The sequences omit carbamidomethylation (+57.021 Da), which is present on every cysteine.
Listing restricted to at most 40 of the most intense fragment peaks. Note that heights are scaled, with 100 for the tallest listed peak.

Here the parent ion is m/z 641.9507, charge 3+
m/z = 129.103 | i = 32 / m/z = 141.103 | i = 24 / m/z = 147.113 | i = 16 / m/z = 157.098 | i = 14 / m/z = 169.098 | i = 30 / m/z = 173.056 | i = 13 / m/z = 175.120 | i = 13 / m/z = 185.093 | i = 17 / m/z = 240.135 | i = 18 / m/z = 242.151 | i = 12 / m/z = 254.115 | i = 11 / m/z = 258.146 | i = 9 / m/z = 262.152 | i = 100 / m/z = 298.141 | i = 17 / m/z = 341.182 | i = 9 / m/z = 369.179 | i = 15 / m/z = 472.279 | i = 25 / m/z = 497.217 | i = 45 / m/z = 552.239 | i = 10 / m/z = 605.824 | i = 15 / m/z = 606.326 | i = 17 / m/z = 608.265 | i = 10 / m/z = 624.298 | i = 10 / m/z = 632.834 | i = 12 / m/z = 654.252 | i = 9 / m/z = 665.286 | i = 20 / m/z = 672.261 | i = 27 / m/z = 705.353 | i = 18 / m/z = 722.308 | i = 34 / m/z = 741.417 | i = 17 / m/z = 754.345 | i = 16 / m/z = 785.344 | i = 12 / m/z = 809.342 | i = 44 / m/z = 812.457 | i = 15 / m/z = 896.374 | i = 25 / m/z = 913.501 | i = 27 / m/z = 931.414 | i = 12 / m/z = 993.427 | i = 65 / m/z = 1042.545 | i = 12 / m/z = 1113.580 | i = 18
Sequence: DGSGGASGTLQPSSGGGSSN(deam)SR (90%)
PTMs: deamidation on N20
Chemical formula: C72H118N26O36
Monoisotopic mass: 1922.8202 Da
Precursor mass error: +5.2 ppm
Explained intensity: 55%
Backbone bonds with an ion: 9 of 21
Taxon: Homo sapiens
Fragment annotation:
y1	175.120
y2	262.152
y6	608.265
y7	665.286
y8	722.308
y9	809.342
y10	896.374
y11	993.427
y11^2	497.217
b2	173.056
b11	931.414
y12-H2O^2	552.239
b9-H2O	672.261
b10-H2O	785.344
internal PS-CO	157.098
internal PS	185.093
internal LQ	242.151

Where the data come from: Biological source: Homo sapiens. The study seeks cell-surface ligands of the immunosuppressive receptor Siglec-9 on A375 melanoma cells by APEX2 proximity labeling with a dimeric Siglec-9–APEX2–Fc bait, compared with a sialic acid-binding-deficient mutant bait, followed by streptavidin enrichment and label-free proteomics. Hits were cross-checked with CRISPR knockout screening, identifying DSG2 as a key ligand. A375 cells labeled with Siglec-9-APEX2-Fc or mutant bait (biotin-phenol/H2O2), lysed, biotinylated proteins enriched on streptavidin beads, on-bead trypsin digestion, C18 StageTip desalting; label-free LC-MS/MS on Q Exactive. The sample: strain: A375 melanoma cell line; material: cells; extract: streptavidin enrichment of biotinylated proteins. The digest was prepared with trypsin. For these measurements the instrument was Q Exactive and fragmentation was done by HCD.